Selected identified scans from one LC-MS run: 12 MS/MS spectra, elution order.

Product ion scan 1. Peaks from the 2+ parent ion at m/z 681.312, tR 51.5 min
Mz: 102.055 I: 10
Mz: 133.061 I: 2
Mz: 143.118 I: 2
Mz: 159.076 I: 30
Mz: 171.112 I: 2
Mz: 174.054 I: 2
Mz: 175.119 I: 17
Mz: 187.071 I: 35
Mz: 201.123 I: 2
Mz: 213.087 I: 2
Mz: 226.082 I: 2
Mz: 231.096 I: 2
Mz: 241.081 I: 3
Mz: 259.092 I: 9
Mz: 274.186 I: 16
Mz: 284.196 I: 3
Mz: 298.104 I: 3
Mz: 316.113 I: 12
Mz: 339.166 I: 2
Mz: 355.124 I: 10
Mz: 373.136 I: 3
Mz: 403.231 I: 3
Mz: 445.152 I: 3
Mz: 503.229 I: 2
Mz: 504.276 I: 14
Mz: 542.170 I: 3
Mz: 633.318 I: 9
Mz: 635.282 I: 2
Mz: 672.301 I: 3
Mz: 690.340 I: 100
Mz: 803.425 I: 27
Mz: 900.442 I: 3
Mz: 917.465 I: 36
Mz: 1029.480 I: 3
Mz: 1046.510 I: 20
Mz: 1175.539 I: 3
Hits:
* DAEENLGETEVR, secure, 99%
Cleavages seen: 10 of 11; From protein: 26S proteasome regulatory subunit RPN7 (CHLRE_13g581450v5, A0A2K3D0E5); Residues: 85-96
Interpreted peaks:
- Imm-E, 102.06
- LG-CO internal, 143.12
- a2, 159.08
- LG internal, 171.11
- y1, 175.12
- b2, 187.07
- ET-H2O internal, 213.09
- ET internal, 231.10
- EE-H2O internal, 241.08
- EE internal, 259.09
- y2, 274.19
- b3-H2O, 298.10
- b3, 316.11
- EEN-H2O internal, 355.12
- EEN internal, 373.14
- y3, 403.23
- b4, 445.15
- y4, 504.28
- b5-NH3, 542.17
- y5, 633.32
- p-H2O 2+, 672.30
- y6, 690.34
- y7, 803.43
- y8-NH3, 900.44
- y8, 917.47
- y9-NH3, 1029.48
- y9, 1046.51

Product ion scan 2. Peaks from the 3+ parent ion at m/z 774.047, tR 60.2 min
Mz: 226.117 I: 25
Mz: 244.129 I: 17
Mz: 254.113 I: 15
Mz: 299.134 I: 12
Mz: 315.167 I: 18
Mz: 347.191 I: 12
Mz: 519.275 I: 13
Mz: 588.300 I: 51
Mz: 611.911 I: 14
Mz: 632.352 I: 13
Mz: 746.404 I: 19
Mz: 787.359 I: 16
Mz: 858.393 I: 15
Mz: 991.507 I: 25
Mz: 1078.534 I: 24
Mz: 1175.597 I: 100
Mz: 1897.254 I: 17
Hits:
* ATAAAEASGGAVTSPSSSANLTAAEK, probable, 90%
Cleavages seen: 11 of 25; From protein: SET domain-containing protein (CHLRE_08g367350v5, A0A2K3DGZ7); Residues: 383-408
Interpreted peaks:
- b3-H2O, 226.12
- b3, 244.13
- b4, 315.17
- y3, 347.19
- y5, 519.28
- y12 2+, 588.30
- y6, 632.35
- y7, 746.40
- b10, 787.36
- b11, 858.39
- y10, 991.51
- y11, 1078.53
- y12, 1175.60

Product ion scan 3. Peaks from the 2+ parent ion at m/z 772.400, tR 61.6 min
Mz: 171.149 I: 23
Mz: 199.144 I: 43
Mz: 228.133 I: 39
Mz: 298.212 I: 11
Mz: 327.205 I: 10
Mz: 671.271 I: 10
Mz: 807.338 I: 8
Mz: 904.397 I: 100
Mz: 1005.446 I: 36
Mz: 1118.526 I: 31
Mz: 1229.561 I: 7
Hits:
* VVVQLTPASNADDSK, probable, 90%
Cleavages seen: 6 of 14; From protein: Uncharacterized protein (CHLRE_04g219550v5, A0A2K3DU48); Residues: 62-76
Interpreted peaks:
- a2, 171.15
- b2, 199.14
- VQ internal, 228.13
- b3, 298.21
- y8, 807.34
- y9, 904.40
- y10, 1005.45
- y11, 1118.53
- y12-NH3, 1229.56

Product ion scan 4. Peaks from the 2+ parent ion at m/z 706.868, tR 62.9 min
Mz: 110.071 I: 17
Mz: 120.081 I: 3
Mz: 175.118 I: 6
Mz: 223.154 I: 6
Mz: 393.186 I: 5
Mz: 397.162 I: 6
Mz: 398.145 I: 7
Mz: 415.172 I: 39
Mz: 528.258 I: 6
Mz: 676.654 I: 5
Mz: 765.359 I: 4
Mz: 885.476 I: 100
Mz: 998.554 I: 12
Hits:
* YNHLPAESLAAAR, probable, 90%
Cleavages seen: 3 of 12; From protein: NADP-dependent oxidoreductase domain-containing protein (CHLRE_10g461900v5, A0A2K3DBZ5); Residues: 291-303
Interpreted peaks:
- Imm-H, 110.07
- y1, 175.12
- b3-H2O, 397.16
- b3-NH3, 398.15
- b3, 415.17
- b4, 528.26
- y9, 885.48
- y10, 998.55

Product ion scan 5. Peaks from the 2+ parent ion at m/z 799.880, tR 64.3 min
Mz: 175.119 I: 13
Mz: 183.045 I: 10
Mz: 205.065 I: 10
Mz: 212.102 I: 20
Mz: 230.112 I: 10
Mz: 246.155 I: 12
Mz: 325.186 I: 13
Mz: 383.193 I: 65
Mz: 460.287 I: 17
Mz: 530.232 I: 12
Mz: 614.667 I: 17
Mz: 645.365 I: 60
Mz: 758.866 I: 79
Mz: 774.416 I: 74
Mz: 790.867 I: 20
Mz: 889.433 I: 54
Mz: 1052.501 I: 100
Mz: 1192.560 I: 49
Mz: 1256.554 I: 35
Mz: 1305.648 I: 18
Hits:
* QTLGM[+15.9949]YDEGQTLAR, secure, 99%
Cleavages seen: 9 of 13; From protein: Uncharacterized protein (CHLRE_09g388050v5, A0A2K3DDP5); Residues: 268-281
Interpreted peaks:
- y1, 175.12
- GM[+15.9949] internal, 205.07
- b2-H2O, 212.10
- b2, 230.11
- y2, 246.16
- b3-H2O, 325.19
- b4-NH3, 383.19
- y4, 460.29
- b5-NH3, 530.23
- y6, 645.37
- y7, 774.42
- p-H2O 2+, 790.87
- y8, 889.43
- y9, 1052.50
- y11-CH4SO, 1192.56
- y11, 1256.55
- y12-CH4SO, 1305.65

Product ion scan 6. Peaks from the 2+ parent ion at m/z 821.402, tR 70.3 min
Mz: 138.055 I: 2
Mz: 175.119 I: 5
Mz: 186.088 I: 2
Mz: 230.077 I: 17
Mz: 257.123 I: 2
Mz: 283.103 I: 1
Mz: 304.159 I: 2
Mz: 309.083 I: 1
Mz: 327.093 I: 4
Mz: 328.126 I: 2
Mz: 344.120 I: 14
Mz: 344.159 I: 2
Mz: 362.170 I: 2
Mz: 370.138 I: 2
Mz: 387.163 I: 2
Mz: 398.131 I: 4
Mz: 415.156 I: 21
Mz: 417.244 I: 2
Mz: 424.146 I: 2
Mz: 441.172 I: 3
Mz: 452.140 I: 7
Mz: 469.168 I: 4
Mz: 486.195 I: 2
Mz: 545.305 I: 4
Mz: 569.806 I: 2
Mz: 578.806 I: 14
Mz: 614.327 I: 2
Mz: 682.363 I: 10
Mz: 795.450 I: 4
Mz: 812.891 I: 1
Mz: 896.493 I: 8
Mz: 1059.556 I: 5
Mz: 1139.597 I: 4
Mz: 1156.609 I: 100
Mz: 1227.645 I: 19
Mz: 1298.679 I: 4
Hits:
* DNNAAPYTLHQLER, secure, 99%
Cleavages seen: 12 of 13; From protein: Low-CO2 inducible protein LCIC (LciC, Q75NZ1); Residues: 414-427
Interpreted peaks:
- y1, 175.12
- NA internal, 186.09
- b2, 230.08
- NAA internal, 257.12
- y2, 304.16
- b3-NH3, 327.09
- b3, 344.12
- PYT-H2O internal, 344.16
- PYT internal, 362.17
- a4, 387.16
- b4-NH3, 398.13
- b4, 415.16
- y3, 417.24
- b5-NH3, 469.17
- b5, 486.20
- y4, 545.31
- y9-H2O 2+, 569.81
- y9 2+, 578.81
- y10 2+, 614.33
- y5, 682.36
- y6, 795.45
- p-NH3 2+, 812.89
- y7, 896.49
- y8, 1059.56
- y9-NH3, 1139.60
- y9, 1156.61
- y10, 1227.65
- y11, 1298.68

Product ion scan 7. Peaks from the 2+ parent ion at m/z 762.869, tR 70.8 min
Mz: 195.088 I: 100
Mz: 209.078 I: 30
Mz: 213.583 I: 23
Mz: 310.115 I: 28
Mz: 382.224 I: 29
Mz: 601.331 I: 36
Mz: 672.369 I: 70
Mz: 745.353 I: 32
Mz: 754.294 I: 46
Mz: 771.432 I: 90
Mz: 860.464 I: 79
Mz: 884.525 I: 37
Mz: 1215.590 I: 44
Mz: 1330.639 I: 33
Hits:
* GHDSDELVAPELSR, probable, 90%
Cleavages seen: 6 of 13; From protein: Arsenate reductase (ACR2.2, A8IUB5); Residues: 2-15
Interpreted peaks:
- b2, 195.09
- b3, 310.12
- y5, 601.33
- y6, 672.37
- b7, 754.29
- y7, 771.43
- y8, 884.53
- y12, 1330.64

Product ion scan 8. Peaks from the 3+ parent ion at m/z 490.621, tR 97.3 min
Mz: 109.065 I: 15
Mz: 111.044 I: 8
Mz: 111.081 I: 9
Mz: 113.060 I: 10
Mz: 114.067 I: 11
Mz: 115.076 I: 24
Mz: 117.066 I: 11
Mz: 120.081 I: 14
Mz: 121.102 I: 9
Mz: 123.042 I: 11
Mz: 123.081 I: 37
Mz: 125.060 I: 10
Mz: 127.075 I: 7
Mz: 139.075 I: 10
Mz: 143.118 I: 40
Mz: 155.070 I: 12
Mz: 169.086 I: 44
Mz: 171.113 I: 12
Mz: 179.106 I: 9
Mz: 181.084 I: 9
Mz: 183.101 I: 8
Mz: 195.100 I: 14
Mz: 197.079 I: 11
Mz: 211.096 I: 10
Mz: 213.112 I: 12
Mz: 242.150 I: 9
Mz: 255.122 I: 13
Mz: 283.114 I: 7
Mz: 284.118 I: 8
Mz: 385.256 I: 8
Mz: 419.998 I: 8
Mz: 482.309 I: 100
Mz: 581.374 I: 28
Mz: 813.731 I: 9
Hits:
* AVAATAGTFVVPPIR, probable, 90%
Cleavages seen: 5 of 14; From protein: Alpha-2-macroglobulin domain-containing protein (CHLRE_16g677205v5, A0A2K3CVV5); Residues: 2239-2253
Interpreted peaks:
- Imm-F, 120.08
- a2, 143.12
- b2, 171.11
- b3, 242.15
- y3, 385.26
- y4, 482.31
- y5, 581.37

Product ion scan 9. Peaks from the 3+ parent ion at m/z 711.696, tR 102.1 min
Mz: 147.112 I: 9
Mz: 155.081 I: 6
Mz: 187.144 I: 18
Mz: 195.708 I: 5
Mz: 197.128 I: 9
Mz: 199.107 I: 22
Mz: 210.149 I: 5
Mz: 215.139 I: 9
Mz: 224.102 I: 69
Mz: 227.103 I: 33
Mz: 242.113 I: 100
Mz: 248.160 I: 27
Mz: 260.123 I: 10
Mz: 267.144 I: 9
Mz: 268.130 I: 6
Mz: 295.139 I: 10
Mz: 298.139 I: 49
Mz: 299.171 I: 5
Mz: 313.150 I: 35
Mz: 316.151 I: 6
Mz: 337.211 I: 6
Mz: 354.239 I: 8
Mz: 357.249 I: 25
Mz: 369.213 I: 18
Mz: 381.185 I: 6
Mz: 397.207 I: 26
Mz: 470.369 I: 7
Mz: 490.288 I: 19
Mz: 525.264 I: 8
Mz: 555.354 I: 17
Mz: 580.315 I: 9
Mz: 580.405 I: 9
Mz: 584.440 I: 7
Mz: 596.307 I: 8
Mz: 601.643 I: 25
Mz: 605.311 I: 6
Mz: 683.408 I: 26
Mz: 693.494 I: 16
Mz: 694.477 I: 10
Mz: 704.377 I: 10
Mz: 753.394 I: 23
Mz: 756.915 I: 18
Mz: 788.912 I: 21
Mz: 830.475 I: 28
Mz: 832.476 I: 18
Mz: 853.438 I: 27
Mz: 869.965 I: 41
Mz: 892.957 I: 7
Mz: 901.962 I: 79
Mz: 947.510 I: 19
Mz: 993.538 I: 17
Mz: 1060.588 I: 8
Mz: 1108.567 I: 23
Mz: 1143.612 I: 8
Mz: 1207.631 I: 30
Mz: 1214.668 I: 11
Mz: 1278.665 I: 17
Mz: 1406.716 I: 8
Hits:
* ASTAPEAVQAM[+15.9949]LDKVDELTK, secure, 99%
Cleavages seen: 16 of 19; From protein: proline--tRNA ligase (CHLRE_10g429100v5, A0A2K3D9Q8); Residues: 355-374
Interpreted peaks:
- y1, 147.11
- PE-CO internal, 199.11
- PE internal, 227.10
- b3-H2O, 242.11
- y2, 248.16
- b3, 260.12
- APE internal, 298.14
- AVQ internal, 299.17
- b4-H2O, 313.15
- PEAV internal, 397.21
- y4, 490.29
- PEAVQ internal, 525.26
- PEAVQA internal, 596.31
- y5, 605.31
- y6, 704.38
- y13 2+, 753.39
- y14-CH4SO 2+, 756.92
- y14 2+, 788.91
- y7, 832.48
- y15 2+, 853.44
- y16-CH4SO 2+, 869.97
- y16-H2O 2+, 892.96
- y16 2+, 901.96
- y8, 947.51
- y9, 1060.59
- y10, 1207.63
- y11-CH4SO, 1214.67
- y11, 1278.67
- y12, 1406.72
Likely co-fragmented peptide: ITVDYFGAPTPLK/2 at m/z 711.39, with b2 215.14, y3 357.25, y7 683.41, y8 830.48, y9 993.54, y10 1108.57

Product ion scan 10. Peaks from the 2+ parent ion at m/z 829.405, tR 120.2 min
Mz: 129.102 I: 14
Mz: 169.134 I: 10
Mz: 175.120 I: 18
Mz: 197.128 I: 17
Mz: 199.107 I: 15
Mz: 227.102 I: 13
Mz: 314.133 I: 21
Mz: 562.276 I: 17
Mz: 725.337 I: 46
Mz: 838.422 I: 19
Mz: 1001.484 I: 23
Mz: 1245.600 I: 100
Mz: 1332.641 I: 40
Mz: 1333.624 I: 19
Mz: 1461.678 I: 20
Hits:
* VPESPFYLYSWNR, secure, 99%
Cleavages seen: 8 of 12; From protein: diaminopimelate decarboxylase (CHLRE_01g050100v5, A8HNC0); Residues: 82-94
Interpreted peaks:
- a2, 169.13
- y1, 175.12
- b2, 197.13
- PE-CO internal, 199.11
- PE internal, 227.10
- PES internal, 314.13
- y4, 562.28
- y5, 725.34
- y6, 838.42
- y7, 1001.48
- y9, 1245.60
- y10, 1332.64
- y11, 1461.68

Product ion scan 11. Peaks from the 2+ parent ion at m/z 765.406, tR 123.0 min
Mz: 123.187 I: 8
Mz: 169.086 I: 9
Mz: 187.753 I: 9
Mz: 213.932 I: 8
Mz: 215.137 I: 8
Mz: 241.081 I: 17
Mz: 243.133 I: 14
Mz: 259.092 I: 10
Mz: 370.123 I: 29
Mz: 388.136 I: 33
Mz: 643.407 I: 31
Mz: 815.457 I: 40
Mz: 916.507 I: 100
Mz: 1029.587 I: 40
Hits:
* EEELLTGDLELLR, secure, 99%
Cleavages seen: 6 of 12; From protein: protein-serine/threonine phosphatase (CHLRE_06g280500v5, A0A2K3DPP9); Residues: 238-250
Interpreted peaks:
- LT internal, 215.14
- b2-H2O, 241.08
- EL internal, 243.13
- b2, 259.09
- b3-H2O, 370.12
- b3, 388.14
- y5, 643.41
- y7, 815.46
- y8, 916.51
- y9, 1029.59

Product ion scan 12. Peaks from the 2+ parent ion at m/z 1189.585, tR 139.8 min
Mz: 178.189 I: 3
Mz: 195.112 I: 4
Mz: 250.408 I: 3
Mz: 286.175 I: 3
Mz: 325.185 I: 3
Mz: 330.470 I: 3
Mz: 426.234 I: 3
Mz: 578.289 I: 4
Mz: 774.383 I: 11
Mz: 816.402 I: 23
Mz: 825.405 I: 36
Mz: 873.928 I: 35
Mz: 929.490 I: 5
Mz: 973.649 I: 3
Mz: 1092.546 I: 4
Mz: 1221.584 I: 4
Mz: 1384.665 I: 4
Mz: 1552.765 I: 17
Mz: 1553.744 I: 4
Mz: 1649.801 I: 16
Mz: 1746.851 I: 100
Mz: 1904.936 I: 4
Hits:
* AITSTSAPPPAYEYLPFFYSR, secure, 99%
Cleavages seen: 10 of 20; From protein: monodehydroascorbate reductase (NADH) (CHLRE_17g712100v5, A0A2K3CPN0); Residues: 337-357
Interpreted peaks:
- PP internal, 195.11
- b3, 286.18
- y6, 816.40
- y13 2+, 825.41
- y14 2+, 873.93
- y7, 929.49
- y8, 1092.55
- y9, 1221.58
- y10, 1384.67
- y12, 1552.77
- y13, 1649.80
- y14, 1746.85
- y16, 1904.94

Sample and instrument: The sample material stems from Chlamydomonas reinhardtii. Experimental condition: material: soluble secretome of mating gametes; extract: SDS-PAGE gel slice, tryptic digest. Digested with trypsin. The mass spectrometer was Orbitrap Fusion.